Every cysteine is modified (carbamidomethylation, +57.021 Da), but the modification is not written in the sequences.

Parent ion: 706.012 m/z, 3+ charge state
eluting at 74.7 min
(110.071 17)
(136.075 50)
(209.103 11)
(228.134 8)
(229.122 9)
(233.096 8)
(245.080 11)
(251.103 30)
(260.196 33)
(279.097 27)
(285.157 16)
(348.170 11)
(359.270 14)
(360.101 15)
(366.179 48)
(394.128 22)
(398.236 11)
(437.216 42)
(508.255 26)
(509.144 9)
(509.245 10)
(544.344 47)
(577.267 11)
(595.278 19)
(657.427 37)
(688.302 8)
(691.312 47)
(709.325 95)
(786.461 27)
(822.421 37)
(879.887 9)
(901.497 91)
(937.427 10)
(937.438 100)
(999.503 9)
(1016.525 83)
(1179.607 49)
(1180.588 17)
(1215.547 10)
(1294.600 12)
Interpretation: DLHAASNIDYDDEINAVLK
Estimated confidence: 0.99
Could also be: n/a
Calculated mass: 2115.0120 Da | Precursor neutral mass: 2115.014 Da
Annotated peaks:
- 110.071: immonium H
- 136.075: immonium Y
- 209.103: int. HA
- 228.134: int. NI
- 229.122: b2
- 251.103: int. DY-CO
- 260.196: y2
- 279.097: int. DY
- 285.157: int. NAV
- 348.170: b3-H2O
- 359.270: y3
- 360.101: int. DDE
- 366.179: b3
- 437.216: b4
- 508.255: b5
- 544.344: y5
- 577.267: b6-H2O
- 595.278: b6
- 657.427: y6
- 691.312: b7-H2O
- 709.325: b7
- 786.461: y7
- 822.421: b8
- 901.497: y8
- 937.438: b9
- 999.503: y9-NH3
- 1016.525: y9
- 1179.607: y10
- 1215.547: b11
- 1294.600: y11

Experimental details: Sample conditions: organism: Hordeum vulgare; material: seed embryo; extract: phosphopeptide enrichment (HAMMOC). enzyme=trypsin. Measurements were performed with TripleTOF 5600 as the instrument.